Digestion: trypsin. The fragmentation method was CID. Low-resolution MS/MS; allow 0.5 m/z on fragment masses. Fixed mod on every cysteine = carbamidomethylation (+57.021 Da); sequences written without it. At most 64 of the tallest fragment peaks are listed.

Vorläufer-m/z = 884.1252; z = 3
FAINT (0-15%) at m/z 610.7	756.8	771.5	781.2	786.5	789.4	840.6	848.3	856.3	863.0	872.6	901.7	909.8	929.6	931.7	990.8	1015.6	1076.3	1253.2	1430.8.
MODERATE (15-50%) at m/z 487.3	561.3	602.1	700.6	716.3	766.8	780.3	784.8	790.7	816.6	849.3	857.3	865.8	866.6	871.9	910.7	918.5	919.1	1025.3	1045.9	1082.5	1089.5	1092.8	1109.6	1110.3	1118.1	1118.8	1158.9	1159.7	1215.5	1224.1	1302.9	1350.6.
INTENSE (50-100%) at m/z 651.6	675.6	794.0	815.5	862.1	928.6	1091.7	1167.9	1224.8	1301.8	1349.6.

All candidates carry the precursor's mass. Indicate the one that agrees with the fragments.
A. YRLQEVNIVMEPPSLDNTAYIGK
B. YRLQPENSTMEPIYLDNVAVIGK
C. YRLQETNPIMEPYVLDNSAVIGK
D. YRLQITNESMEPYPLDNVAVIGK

Chosen: B (YRLQPENSTMEPIYLDNVAVIGK).

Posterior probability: 99%
Fragment matches: y_5 = 487.3, b_4 = 561.3, y_12++ = 651.6, b_11++ = 675.6, y_7 = 700.6, y_13++ = 716.3, b_13-H2O++ = 771.5, b_13++ = 780.3, y_8 = 815.5, y_8 M+1 = 816.6, b_14++ = 862.1, b_15++ = 918.5, y_9 = 928.6, y_9 M+1 = 929.6, y_19++ = 1045.9, b_18++ = 1082.5, b_9 = 1089.5, y_10 = 1091.7, y_10 M+1 = 1092.8, b_19++ = 1118.1, b_20++ = 1167.9, b_21++ = 1224.1, y_12 = 1301.8, y_12 M+1 = 1302.9, b_11 = 1349.6, b_11 M+1 = 1350.6, y_13 = 1430.8